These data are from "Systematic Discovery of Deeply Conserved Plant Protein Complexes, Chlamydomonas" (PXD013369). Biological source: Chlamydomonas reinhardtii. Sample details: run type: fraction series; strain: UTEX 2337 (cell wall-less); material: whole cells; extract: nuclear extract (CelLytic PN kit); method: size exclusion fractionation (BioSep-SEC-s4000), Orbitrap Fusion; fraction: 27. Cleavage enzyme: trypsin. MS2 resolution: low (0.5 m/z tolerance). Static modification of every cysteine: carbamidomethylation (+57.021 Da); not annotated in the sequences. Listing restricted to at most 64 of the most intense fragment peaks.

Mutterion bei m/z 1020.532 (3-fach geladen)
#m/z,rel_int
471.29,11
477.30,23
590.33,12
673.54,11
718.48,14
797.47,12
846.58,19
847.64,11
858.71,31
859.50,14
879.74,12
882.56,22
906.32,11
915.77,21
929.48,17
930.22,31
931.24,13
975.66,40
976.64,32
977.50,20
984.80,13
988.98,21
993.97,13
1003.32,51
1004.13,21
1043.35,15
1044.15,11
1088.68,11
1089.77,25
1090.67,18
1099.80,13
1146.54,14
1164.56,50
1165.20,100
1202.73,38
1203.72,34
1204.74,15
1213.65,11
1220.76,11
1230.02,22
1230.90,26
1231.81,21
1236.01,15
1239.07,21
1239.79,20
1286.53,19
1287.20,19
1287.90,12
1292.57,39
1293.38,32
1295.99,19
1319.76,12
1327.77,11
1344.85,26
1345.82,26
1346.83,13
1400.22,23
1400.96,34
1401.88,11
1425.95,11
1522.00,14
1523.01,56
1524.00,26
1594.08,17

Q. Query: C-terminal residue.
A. Arginine [R].

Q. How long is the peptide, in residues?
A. 28 residues in total.

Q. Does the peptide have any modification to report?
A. None.

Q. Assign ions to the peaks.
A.
y4	477.30
y5 +I	590.33
y6 +Q	718.48
y7 +Q	846.58
y8 +E	975.66
y9 +I	1088.68
y10 +N	1202.73
y15++	858.71
y19++	1089.77
y20++ +I	1146.54
y22++ +GQ	1239.07
b5	471.29
b9	882.56
b18++	929.48
b20++ +NI	1043.35
b23++ +EQQ	1236.01
b24++ +I	1292.57
b12-H2O	1213.65
b13-NH3	1327.77
b13 or y24++	1344.85
y7 isotope	847.64
y10 isotope	1203.72

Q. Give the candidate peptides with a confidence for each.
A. NEAGVLGQITTFLGTQNINIEQQINTSR, 99%

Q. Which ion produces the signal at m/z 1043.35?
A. m/z 1043.35 is labelled b20++, which refers to the first 20 residues (NEAGVLGQITTFLGTQNINI), charge 2+.